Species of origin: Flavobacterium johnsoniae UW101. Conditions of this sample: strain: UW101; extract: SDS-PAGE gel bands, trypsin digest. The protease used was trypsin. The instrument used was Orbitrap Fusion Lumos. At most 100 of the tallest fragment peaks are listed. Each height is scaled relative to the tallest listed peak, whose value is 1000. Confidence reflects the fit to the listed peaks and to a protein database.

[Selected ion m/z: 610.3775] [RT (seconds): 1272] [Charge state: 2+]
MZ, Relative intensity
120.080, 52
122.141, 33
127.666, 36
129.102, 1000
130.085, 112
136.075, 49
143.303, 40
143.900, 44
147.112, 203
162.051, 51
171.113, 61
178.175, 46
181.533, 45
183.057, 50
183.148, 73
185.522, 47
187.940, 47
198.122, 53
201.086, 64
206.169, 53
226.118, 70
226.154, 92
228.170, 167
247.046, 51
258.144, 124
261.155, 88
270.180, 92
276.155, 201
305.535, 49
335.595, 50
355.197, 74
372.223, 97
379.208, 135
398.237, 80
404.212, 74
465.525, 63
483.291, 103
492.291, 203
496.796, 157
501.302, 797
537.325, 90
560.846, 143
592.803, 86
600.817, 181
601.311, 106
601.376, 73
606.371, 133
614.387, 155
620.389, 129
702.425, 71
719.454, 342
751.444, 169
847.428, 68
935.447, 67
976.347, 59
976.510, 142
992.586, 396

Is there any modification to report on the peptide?
No, nothing to report.

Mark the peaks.
147.112 y(1) +K; 276.155 y(2) +E; 501.302 y(4) +PK; 614.387 y(5) +I; 751.444 y(6) +H; 992.586 y(8) +LQ; 496.796 y(8) 2+; 560.846 y(9) 2+ +K; 228.170 b(2) +VK; 606.371 b(5) +LQH; 719.454 b(6) +I; 537.325 b(9) 2+ +PKE; 129.102 y(1)-H2O; 130.085 y(1)-NH3; 258.144 y(2)-H2O; 483.291 y(4)-H2O; 702.425 b(6)-NH3; 601.376 precursor-H2O 2+; 226.154 int PK; 355.197 int PKE; 379.208 int LQH; 492.291 int LQHI

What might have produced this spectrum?
VKLQHIPKEK
How sure: 0.99

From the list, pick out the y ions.
y1, y2, y4, y5, y6, y8 and y9.